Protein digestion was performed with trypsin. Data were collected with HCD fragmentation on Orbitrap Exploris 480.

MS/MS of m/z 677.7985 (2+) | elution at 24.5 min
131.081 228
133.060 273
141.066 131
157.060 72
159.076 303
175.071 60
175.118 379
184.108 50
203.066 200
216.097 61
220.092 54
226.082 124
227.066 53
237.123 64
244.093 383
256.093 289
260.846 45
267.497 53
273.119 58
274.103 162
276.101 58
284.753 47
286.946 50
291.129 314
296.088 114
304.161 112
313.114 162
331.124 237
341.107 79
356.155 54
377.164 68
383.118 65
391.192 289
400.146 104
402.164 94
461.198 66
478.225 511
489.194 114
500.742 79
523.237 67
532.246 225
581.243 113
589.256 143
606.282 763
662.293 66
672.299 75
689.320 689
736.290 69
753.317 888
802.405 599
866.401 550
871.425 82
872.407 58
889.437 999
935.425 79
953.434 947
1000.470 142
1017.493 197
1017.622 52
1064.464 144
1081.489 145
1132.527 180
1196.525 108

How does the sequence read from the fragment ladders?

The 2+ precursor ion, m/z 677.7985, has neutral mass 1353.582 Da.

y ladder, read from the C-terminal end, beginning with water plus a proton (19.018):
y1 175.118: +156.100 = R
y2 304.161: +129.043 = E
y3 391.192: +87.031 = S
y4 478.225: +87.033 = S
y5 606.282: +128.057 = Q
y6 753.317: +147.035 = M(+15.99)
y7 866.401: +113.084 = L/I
y8 953.434: +87.033 = S
y9 1081.489: +128.055 = Q
y10 1196.525: +115.036 = D
MH+ exceeds the last y ion by 158.06, corresponding to a gap consistent with A + S, or G + T

b ladder, read from the N-terminal end, beginning with a proton (1.007):
b2 159.076: +158.069 = a gap consistent with A + S, or G + T
b3 274.103: +115.027 = D
b4 402.164: +128.061 = Q
b5 489.194: +87.030 = S

Sequence with mass gaps: (158.069 Da)DQSLM[+15.9949]QSSER. L = Leu or Ile.

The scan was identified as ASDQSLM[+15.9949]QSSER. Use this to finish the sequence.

158.069 = AS (calculated 158.069)
Its calculated mass is 1353.583 Da, and the precursor gives 1353.582.

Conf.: confident
Assignments:
| m/z | ion |
|---|---|
| 131.081 | a2 |
| 141.066 | b2-H2O |
| 157.060 | internal SS-H2O |
| 159.076 | b2 |
| 175.071 | internal SS |
| 175.118 | y1 |
| 203.066 | internal SD |
| 216.097 | internal QS |
| 244.093 | internal DQ |
| 256.093 | b3-H2O |
| 274.103 | b3 |
| 276.101 | internal M[+15.9949]Q |
| 304.161 | y2 |
| 313.114 | internal SDQ-H2O |
| 331.124 | internal SDQ |
| 377.164 | y6^2 |
| 391.192 | y3 |
| 402.164 | b4 |
| 461.198 | y4-NH3 |
| 478.225 | y4 |
| 489.194 | b5 |
| 532.246 | y9-H2O^2 |
| 589.256 | y5-NH3 |
| 606.282 | y5 |
| 689.320 | y6-CH4SO |
| 736.290 | y6-NH3 |
| 753.317 | y6 |
| 802.405 | y7-CH4SO |
| 866.401 | y7 |
| 889.437 | y8-CH4SO |
| 935.425 | y8-H2O |
| 953.434 | y8 |
| 1017.493 | y9-CH4SO |
| 1064.464 | y9-NH3 |
| 1081.489 | y9 |
| 1132.527 | y10-CH4SO |
| 1196.525 | y10 |